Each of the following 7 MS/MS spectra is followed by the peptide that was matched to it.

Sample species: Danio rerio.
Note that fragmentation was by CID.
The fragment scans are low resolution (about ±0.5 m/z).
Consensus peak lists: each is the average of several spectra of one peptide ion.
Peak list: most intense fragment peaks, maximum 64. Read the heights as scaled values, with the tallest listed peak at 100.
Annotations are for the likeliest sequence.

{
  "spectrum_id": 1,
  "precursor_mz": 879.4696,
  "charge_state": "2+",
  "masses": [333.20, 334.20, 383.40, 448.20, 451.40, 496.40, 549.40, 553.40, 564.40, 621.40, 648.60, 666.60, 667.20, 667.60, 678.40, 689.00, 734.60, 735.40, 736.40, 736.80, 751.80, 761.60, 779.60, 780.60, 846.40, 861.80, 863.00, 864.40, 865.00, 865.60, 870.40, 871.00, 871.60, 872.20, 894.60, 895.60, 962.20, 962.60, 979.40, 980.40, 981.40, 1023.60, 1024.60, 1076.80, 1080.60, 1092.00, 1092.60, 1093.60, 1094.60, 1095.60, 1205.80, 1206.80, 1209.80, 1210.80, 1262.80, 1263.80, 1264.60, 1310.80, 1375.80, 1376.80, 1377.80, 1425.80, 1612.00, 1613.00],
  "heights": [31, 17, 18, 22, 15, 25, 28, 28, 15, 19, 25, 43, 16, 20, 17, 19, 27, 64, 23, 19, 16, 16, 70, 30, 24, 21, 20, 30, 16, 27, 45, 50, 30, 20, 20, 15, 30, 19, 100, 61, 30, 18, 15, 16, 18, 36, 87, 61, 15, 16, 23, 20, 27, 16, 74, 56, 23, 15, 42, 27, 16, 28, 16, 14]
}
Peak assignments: 979.40 y8, 1092.60 y9, 1262.80 y11, 779.60 b8, 735.40 y6, 1093.60 y9 M+1, 980.40 y8 M+1, 1263.80 y11 M+1, 870.40 p-H2O^2, 666.60 b7, 1375.80 y12, 333.20 y2, 780.60 b8 M+1, 864.40 y7, 553.40 b6, 549.40 y4, 1425.80 b14, 1376.80 y12 M+1, 1209.80 b12, 648.60 b7-H2O, 496.40 b5, 846.40 y7-H2O, 1205.80 y10, 736.40 y6 M+1, 448.20 y3, 1206.80 y10 M+1, 894.60 b9, 1080.60 b11, 1023.60 b10, 383.40 b4, 678.40 y5, 761.60 b8-H2O, 1612.00 b15, 1210.80 b12 M+1, 1310.80 b13, 1613.00 b15 M+1
Proposed peptide: VLGILGLIDEGETDWK
Confidence: 99%
Monoisotopic mass: 1756.9247 Da

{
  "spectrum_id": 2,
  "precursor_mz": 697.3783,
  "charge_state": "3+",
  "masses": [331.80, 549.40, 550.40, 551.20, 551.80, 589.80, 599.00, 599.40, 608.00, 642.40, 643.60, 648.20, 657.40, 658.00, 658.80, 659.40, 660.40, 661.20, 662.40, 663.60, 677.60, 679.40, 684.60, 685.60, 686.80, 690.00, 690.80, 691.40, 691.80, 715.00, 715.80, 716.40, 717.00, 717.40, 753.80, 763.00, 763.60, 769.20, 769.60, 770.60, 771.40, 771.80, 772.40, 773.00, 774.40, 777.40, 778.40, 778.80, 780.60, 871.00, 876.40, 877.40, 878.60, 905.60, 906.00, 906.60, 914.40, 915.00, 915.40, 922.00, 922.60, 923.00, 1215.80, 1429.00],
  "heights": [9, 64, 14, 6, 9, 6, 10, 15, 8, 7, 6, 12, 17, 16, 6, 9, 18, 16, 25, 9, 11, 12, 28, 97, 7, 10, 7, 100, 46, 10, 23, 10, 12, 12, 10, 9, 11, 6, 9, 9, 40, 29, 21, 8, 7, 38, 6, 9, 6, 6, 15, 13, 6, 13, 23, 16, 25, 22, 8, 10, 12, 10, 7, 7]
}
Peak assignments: 691.40 p-H2O^3, 549.40 y5, 771.40 b14^2, 777.40 y7, 914.40 y17^2, 662.40 y6, 715.80 y13^2, 660.40 b6, 657.40 b12^2, 876.40 y8, 550.40 y5 M+1, 905.60 y17-H2O^2, 715.00 b13^2, 922.00 b17^2, 599.00 b11-H2O^2, 659.40 y12^2, 331.80 y6^2, 663.60 y6 M+1, 551.80 b10^2, 608.00 b11^2, 642.40 b6-H2O, 1429.00 b13, 778.40 y7 M+1, 871.00 y16^2
Proposed peptide: VYSPNVLNLTLVDLPGM[+15.9949]TK
Confidence: 90%
Monoisotopic mass: 2089.1129 Da

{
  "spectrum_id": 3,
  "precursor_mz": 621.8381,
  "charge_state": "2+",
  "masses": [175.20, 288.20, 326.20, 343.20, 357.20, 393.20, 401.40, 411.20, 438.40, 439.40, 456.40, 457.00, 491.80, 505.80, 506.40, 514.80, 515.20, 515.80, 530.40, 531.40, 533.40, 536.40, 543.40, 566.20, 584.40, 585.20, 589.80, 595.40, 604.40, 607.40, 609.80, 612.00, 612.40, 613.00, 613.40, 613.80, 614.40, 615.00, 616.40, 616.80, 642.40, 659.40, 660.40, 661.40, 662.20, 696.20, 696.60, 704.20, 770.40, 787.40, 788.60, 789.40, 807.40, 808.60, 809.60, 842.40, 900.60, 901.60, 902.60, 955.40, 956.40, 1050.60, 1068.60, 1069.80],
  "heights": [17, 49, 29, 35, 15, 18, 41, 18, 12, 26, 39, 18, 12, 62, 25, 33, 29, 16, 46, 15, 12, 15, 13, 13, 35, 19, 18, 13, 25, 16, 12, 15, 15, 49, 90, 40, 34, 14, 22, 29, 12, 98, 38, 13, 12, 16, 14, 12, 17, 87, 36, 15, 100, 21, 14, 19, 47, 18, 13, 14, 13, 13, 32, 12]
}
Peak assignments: 659.40 y5, 787.40 y6, 288.20 y2, 613.00 p-H2O^2, 900.60 y7, 530.40 y4, 401.40 y3, 456.40 b4, 660.40 y5 M+1, 788.60 y6 M+1, 343.20 b3, 584.40 b5, 514.80 y8^2, 1068.60 b9, 326.20 b3-NH3, 842.40 b7, 901.60 y7 M+1, 175.20 y1, 531.40 y4 M+1, 955.40 b8, 1050.60 b9-H2O, 642.40 y5-NH3
Proposed peptide: VDQLQEELLR
Confidence: 99%
Monoisotopic mass: 1241.6616 Da
Species: Danio rerio

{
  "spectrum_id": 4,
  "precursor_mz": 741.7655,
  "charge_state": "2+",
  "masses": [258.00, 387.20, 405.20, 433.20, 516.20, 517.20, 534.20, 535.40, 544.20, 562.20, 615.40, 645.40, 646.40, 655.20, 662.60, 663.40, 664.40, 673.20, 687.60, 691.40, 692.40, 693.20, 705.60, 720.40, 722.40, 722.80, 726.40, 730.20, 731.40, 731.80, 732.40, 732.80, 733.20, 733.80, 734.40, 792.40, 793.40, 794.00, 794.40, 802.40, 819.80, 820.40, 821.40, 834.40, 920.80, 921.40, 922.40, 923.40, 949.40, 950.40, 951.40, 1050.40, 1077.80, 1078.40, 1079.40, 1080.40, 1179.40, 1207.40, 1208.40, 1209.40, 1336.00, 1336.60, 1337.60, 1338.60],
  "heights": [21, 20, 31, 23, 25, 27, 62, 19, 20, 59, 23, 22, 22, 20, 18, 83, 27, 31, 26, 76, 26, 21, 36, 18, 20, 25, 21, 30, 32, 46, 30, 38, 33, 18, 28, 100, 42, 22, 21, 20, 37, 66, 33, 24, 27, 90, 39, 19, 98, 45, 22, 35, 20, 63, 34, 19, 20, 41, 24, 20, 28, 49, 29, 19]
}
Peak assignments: 792.40 y6, 949.40 b8, 921.40 y7, 663.40 y5, 691.40 b6, 820.40 b7, 1078.40 b9, 534.20 y4, 562.20 b5, 1336.60 b11, 950.40 b8 M+1, 793.40 y6 M+1, 1207.40 b10, 922.40 y7 M+1, 1050.40 y8, 1079.40 b9 M+1, 733.20 p-H2O^2, 821.40 b7 M+1, 673.20 b6-H2O, 405.20 y3, 1337.60 b11 M+1, 664.40 y5 M+1, 517.20 y4-NH3, 692.40 b6 M+1, 516.20 y4-H2O, 1208.40 b10 M+1, 433.20 b4, 802.40 b7-H2O, 1179.40 y9, 544.20 b5-H2O, 387.20 y3-H2O
Proposed peptide: SSEEEEEEEEEQ
Confidence: 99%
Monoisotopic mass: 1481.5165 Da

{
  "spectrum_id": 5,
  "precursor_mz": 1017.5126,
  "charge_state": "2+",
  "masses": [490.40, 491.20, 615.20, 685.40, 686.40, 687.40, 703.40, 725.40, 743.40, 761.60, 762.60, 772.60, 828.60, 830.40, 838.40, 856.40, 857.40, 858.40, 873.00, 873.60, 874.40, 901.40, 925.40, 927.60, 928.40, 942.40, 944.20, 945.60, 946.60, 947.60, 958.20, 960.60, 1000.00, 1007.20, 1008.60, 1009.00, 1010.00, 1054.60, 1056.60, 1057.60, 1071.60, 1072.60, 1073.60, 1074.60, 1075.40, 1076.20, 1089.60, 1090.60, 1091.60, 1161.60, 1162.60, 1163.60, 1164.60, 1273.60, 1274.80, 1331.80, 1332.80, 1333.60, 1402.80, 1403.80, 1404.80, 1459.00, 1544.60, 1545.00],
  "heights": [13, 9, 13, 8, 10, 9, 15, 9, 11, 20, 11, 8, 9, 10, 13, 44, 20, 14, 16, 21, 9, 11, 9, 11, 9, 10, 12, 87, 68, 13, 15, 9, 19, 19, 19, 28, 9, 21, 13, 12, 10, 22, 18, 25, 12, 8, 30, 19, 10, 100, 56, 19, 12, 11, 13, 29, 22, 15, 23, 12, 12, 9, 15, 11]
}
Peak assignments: 1161.60 y11, 945.60 y9, 946.60 y9 M+1, 1162.60 y11 M+1, 856.40 b9-NH3, 1089.60 b11, 1331.80 y13, 1074.60 y10, 1402.80 y14, 1332.80 y13 M+1, 1072.60 b11-NH3, 873.60 b9, 761.60 y7, 857.40 b9-NH3 M+1, 1090.60 b11 M+1, 1008.60 p-H2O^2, 1073.60 b11-NH3 M+1, 703.40 b7, 1274.80 y12, 1056.60 y10-H2O, 490.40 y4, 1403.80 y14 M+1, 1075.40 y10 M+1, 1273.60 b13, 743.40 b8-NH3, 762.60 y7 M+1, 927.60 y9-H2O, 1071.60 b11-H2O, 686.40 b7-NH3, 874.40 b9 M+1, 960.60 b10, 685.40 b7-H2O
Proposed peptide: VFAENAAGISEPSPSSPFVK
Confidence: 90%
Monoisotopic mass: 2033.0106 Da

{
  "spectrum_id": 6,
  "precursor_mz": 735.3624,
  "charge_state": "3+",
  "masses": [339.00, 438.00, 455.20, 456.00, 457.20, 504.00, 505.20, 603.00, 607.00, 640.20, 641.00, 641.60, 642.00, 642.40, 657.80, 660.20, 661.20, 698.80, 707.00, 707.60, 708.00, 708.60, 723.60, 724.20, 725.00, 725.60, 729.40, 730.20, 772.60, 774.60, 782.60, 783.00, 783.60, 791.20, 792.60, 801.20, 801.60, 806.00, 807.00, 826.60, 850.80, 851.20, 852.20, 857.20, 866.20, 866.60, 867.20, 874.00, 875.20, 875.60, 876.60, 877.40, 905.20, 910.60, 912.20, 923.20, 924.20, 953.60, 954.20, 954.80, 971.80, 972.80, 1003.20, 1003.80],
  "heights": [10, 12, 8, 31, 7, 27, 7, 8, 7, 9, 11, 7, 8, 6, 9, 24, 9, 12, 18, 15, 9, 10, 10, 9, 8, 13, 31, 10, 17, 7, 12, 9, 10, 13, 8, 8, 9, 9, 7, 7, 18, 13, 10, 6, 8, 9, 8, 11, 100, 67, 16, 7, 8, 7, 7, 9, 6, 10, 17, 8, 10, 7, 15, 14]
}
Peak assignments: 875.20 y16^2, 456.00 b5, 729.40 p-H2O^3, 504.00 y4, 660.20 y6, 850.80 b17^2, 791.20 y7, 782.60 y14^2, 971.80 b19^2, 657.80 b13^2, 640.20 b7, 661.20 y6 M+1, 923.20 b10, 801.20 b16^2, 603.00 y5, 641.60 y11^2, 826.60 y15^2, 910.60 y17^2, 924.20 b10 M+1
Proposed peptide: VVVSAPSPDAPM[+15.9949]FVMGVNQDK
Confidence: 98%
Monoisotopic mass: 2203.0653 Da
Species: Danio rerio

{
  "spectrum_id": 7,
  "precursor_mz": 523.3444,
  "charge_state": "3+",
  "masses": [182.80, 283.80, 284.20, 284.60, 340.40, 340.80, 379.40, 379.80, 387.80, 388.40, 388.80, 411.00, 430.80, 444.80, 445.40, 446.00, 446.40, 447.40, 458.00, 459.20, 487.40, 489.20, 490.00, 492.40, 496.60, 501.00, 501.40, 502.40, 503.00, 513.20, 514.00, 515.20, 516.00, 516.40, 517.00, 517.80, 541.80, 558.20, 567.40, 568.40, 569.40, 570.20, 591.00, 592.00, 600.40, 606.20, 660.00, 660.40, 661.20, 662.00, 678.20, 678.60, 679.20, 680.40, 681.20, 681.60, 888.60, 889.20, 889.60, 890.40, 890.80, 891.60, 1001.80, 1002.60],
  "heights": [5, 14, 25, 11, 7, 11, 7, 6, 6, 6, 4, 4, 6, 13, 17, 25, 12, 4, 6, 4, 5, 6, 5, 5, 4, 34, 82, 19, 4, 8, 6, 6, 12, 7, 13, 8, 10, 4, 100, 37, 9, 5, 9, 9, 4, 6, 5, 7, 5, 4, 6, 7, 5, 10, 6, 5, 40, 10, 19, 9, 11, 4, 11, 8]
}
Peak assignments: 567.40 y5, 501.40 b10^2, 888.60 b9, 568.40 y5 M+1, 284.20 y5^2, 446.00 y8^2, 444.80 b9^2, 340.80 y6^2, 1001.80 b10, 680.40 y6, 660.40 b7-H2O
Proposed peptide: VPAPILSPLLPLPLK
Confidence: 90%
Monoisotopic mass: 1567.0113 Da